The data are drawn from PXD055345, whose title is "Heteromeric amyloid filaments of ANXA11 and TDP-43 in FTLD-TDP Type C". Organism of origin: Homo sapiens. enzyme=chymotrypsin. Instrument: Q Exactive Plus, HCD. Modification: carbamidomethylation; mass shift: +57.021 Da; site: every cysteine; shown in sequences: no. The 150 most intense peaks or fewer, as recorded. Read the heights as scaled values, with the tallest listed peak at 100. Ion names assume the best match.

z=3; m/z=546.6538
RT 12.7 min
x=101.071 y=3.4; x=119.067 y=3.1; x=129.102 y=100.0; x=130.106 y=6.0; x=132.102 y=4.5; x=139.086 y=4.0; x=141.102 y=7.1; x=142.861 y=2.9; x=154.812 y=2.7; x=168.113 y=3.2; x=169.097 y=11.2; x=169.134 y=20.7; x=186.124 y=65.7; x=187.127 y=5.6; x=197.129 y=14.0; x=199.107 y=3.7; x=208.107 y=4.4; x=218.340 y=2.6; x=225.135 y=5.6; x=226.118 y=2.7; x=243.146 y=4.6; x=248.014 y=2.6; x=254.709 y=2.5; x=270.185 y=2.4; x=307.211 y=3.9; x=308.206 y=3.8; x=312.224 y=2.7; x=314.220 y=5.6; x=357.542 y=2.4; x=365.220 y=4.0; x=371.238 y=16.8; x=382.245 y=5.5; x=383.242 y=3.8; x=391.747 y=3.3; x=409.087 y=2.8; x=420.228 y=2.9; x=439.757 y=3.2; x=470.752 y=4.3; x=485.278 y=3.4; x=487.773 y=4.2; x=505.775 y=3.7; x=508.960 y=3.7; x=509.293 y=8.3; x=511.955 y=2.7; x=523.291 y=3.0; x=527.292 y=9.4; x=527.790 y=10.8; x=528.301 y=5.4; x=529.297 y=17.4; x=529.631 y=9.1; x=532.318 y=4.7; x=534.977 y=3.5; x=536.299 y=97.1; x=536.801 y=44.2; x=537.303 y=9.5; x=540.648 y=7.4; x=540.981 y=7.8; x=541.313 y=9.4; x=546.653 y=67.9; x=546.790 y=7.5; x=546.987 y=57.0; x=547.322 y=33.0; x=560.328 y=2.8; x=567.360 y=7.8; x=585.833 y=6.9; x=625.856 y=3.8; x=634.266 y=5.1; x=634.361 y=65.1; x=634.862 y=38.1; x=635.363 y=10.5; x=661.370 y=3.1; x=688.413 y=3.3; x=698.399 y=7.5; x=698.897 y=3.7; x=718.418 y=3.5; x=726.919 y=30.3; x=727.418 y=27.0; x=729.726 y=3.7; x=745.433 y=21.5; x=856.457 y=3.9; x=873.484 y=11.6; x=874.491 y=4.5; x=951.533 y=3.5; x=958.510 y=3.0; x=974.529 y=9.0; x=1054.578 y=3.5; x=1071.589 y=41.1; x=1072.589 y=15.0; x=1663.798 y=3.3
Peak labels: y1 +L = 132.102, y7 = 688.413, y8 +G = 745.433, y9 +Q = 873.484, y10 +T = 974.529, y10^2 = 487.773, y11 +P = 1071.589, y11^2 = 536.299, y12^2 +V = 585.833, y13^2 +P = 634.361, y14^2 +K = 698.399, y15^2 +G = 726.919, b2 +GK = 186.124, b3 +G = 243.146, b4 +K = 371.238, b6 +PV = 567.360, b15^2 = 718.418, y9-NH3 = 856.457, y11-NH3 = 1054.578, y11-H2O^2 = 527.292, y11-NH3^2 = 527.790, b2-H2O = 168.113, b2-NH3 = 169.097, b3-H2O = 225.135, b3-NH3 = 226.118, p-H2O^3 = 540.648, p^3 = 546.653, internal PV-CO = 169.134, internal PV = 197.129, internal PT = 199.107, internal KGK = 314.220, internal GKPV = 382.245, internal PVPTQ = 523.291, Imm-Q = 101.071, b2 isotope = 187.127, y11^2 isotope = 536.801, y11^2 2nd isotope = 537.303, p-H2O^3 isotope = 540.981, p-H2O^3 2nd isotope = 541.313, p^3 isotope = 546.987, p^3 2nd isotope = 547.322, y13^2 isotope = 634.862, y13^2 2nd isotope = 635.363, y14^2 isotope = 698.897, y15^2 isotope = 727.418, y9 isotope = 874.491, y11 isotope = 1072.589
Top hit: GKGKPVPTQGSRKGGAL (confidence 99%)
Modifications: none
Intensity explained: 75%
Backbone bonds with an ion: 11 of 16
Protein: 2',3'-cyclic-nucleotide 3'-phosphodiesterase (CNP, P09543)
Taxon: Homo sapiens
Measured neutral mass: 1636.940 Da